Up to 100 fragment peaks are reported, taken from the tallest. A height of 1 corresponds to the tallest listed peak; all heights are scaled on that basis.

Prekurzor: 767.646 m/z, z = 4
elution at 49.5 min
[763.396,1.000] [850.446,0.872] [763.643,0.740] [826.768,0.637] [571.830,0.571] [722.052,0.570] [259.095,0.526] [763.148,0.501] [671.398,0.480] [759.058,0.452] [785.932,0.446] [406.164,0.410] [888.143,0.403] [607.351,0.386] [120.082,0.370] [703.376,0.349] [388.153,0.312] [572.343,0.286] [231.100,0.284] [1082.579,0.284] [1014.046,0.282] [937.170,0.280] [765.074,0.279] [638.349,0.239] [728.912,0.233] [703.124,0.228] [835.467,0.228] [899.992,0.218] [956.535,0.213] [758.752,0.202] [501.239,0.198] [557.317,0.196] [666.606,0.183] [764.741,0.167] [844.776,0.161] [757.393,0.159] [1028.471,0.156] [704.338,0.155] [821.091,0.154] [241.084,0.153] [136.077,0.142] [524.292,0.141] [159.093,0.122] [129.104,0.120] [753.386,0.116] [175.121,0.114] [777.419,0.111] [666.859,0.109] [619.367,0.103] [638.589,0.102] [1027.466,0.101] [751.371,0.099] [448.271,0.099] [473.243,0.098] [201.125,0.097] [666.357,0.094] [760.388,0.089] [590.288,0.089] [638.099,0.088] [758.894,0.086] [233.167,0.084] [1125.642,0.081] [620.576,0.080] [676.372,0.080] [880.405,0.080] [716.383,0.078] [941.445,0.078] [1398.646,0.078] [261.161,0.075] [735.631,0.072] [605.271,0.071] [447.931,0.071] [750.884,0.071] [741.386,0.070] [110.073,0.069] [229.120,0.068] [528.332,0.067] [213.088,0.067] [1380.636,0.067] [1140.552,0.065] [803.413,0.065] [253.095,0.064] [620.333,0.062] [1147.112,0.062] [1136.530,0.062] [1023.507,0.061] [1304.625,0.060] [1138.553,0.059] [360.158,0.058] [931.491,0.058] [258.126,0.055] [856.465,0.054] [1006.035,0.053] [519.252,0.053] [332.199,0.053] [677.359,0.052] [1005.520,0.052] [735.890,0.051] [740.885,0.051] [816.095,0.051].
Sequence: EEFLAWQHDLEVNDKAPAQARPTVFR
Assignment confidence: near certain
Other candidates: -
Modified residues: none; Chemical formula: C138H207N39O41; Calculated mass: 3066.5312 Da; Protein: 5'-AMP-activated protein kinase subunit beta-1 (PRKAB1, Q9Y478); Residues: 58-83; Residues the ladder does not order: P17-R21, P22-F25
Peak annotations:
110.073 → imm. H
120.082 → imm. F
159.093 → imm. W
175.121 → y1
201.125 → int. TV
229.120 → int. DL
231.100 → a2
233.167 → int. FL-CO
241.084 → b2-H2O
253.095 → int. HD
258.126 → int. AW
259.095 → b2
261.161 → int. FL
332.199 → int. FLA
388.153 → b3-H2O
406.164 → b3
447.931 → y12^3
501.239 → b4-H2O
519.252 → b4
524.292 → y14^3
557.317 → y15^3
571.830 → y10^2
590.288 → b5
607.351 → y11^2
619.367 → y5
666.357 → y23^4
666.606 → y23^4 isotope
666.859 → y23^4 2nd isotope
671.398 → y12^2
676.372 → y18^3
703.124 → y24^4
703.376 → y24^4 isotope
722.052 → y19^3
728.912 → y13^2
763.148 → precursor-H2O^4
763.396 → precursor-NH3^4
763.643 → precursor-NH3^4 isotope
764.741 → y20^3
765.074 → y20^3 isotope
777.419 → y14-NH3^2
785.932 → y14^2
826.768 → y21^3
835.467 → y15^2
850.446 → y22^3
888.143 → y23^3
899.992 → y16^2
937.170 → y24^3
956.535 → y17^2
1014.046 → y18^2
1082.579 → y19^2
1138.553 → b20-NH3^2
1380.636 → b11-H2O
1398.646 → b11

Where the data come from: The sample was taken from Homo sapiens. Peptides were generated by digestion with trypsin. Note that fragmentation was by HCD.